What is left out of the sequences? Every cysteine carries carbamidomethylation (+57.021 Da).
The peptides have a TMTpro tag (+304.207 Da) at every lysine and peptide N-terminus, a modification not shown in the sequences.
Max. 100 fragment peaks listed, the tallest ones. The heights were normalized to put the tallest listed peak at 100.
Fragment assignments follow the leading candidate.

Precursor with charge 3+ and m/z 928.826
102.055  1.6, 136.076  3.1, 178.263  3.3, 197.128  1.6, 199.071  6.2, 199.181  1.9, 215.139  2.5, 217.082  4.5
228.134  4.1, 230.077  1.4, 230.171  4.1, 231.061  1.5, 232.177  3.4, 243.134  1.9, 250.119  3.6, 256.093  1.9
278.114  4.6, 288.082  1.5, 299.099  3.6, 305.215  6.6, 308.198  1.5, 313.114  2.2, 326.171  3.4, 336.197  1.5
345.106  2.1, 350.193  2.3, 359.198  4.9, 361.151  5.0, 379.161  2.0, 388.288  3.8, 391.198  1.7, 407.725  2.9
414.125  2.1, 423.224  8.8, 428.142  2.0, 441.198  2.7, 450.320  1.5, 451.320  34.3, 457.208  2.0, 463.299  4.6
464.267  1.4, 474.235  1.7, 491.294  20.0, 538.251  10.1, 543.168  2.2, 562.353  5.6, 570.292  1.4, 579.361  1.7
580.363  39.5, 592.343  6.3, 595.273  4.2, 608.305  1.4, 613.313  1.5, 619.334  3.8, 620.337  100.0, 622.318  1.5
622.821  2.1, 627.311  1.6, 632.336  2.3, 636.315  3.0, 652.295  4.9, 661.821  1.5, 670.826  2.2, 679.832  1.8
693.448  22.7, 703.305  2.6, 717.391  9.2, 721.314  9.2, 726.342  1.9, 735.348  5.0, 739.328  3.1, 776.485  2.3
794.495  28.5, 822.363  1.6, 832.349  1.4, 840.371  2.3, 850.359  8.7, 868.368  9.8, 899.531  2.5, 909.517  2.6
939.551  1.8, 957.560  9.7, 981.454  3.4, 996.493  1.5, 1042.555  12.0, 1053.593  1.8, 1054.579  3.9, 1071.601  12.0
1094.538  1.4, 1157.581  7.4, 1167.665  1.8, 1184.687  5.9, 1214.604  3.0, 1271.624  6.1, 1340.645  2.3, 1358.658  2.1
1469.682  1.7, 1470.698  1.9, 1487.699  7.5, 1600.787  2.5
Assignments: 451.32 (y1 +K), 580.36 (y2 +E), 693.45 (y3 +L), 794.50 (y4 +T), 957.56 (y5 +Y), 1071.60 (y6 +N), 1184.69 (y7 +I), 491.29 (b1 +W), 620.34 (b2 +E), 717.39 (b3 +P), 1042.56 (b6 +PLD), 1157.58 (b7 +D), 1214.60 (b8 +G), 1271.62 (b9 +G), 1358.66 (b10 +S), 1487.70 (b11 +E), 1600.79 (b12 +I), 562.35 (y2-H2O), 776.49 (y4-H2O), 939.55 (y5-H2O), 1053.59 (y6-H2O), 1054.58 (y6-NH3), 1167.67 (y7-NH3), 909.52 (b5-H2O), 1340.65 (b10-H2O), 1469.68 (b11-H2O), 463.30 (a1), 592.34 (a2), 197.13 (int. TL-H2O), 199.07 (int. SE-H2O), 215.14 (int. TL), 217.08 (int. SE), 228.13 (int. IN), 230.08 (int. DGG), 231.06 (int. DD), 243.13 (int. EI), 250.12 (int. NY-CO), 278.11 (int. NY), 288.08 (int. DDG), 308.20 (int. PPL), 326.17 (int. PLD), 345.11 (int. DDGG), 361.15 (int. NYT-H2O), 379.16 (int. NYT), 391.20 (int. INY), 423.22 (int. PPLD), 441.20 (int. PLDD), 538.25 (int. PPLDD), 595.27 (int. PPLDDG), 102.06 (imm E), 136.08 (imm Y), 305.22 (whole tag), 1470.70 (b11-H2O M+1)
Proposed peptide: WEPPLDDGGSEIINYTLEK
Certainty: 99%
Theoretical neutral mass: 2783.4515 Da
Explained intensity: 77%
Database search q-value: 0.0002
Neutral mass: 2783.456 Da

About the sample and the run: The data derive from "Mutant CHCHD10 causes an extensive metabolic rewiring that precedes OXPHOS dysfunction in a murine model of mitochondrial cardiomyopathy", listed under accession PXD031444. Sample source (organism): Mus musculus. Experimental condition: material: heart. Cleaved with trypsin. Spectra from Orbitrap Fusion Lumos, fragmentation method HCD.